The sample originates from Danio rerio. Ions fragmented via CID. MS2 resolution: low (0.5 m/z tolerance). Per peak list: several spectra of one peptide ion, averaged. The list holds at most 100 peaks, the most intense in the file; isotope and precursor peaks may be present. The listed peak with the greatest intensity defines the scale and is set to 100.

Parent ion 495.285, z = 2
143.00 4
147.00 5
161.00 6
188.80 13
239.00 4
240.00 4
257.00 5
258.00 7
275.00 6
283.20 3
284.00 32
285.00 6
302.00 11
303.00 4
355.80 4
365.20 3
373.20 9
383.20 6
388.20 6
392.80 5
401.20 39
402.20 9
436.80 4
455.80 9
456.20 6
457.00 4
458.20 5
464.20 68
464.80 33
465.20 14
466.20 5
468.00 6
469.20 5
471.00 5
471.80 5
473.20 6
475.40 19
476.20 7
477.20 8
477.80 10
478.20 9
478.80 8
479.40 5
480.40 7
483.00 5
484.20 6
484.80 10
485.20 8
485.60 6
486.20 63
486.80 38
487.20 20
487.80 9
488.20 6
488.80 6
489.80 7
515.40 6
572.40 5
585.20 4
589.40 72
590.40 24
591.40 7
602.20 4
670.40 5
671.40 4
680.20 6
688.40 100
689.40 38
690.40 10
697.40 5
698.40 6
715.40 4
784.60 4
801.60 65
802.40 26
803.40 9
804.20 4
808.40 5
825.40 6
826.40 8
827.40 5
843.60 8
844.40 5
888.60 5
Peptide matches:
* TSIVNSLQK, 99%
Formula: C42H76N12O15; Explained intensity: 55%; Bonds covered: 8 of 8
Labelled peaks: 147.00 -> y1+, 388.20 -> y3+, 475.40 -> y4+, 589.40 -> y5+, 688.40 -> y6+, 801.60 -> y7+, 888.60 -> y8+, 188.80 -> b2+, 302.00 -> b3+, 401.20 -> b4+, 515.40 -> b5+, 602.20 -> b6+, 715.40 -> b7+, 843.60 -> b8+, 670.40 -> y6-H2O+, 383.20 -> b4-H2O+, 585.20 -> b6-NH3+, 697.40 -> b7-H2O+, 698.40 -> b7-NH3+, 825.40 -> b8-H2O+, 826.40 -> b8-NH3+, 161.00 -> a2+, 373.20 -> a4+, 486.20 -> prec-H2O++, 402.20 -> b4+ isotope, 476.20 -> y4+ isotope, 590.40 -> y5+ isotope, 689.40 -> y6+ isotope, 802.40 -> y7+ isotope, 827.40 -> b8-NH3+ isotope, 844.40 -> b8+ isotope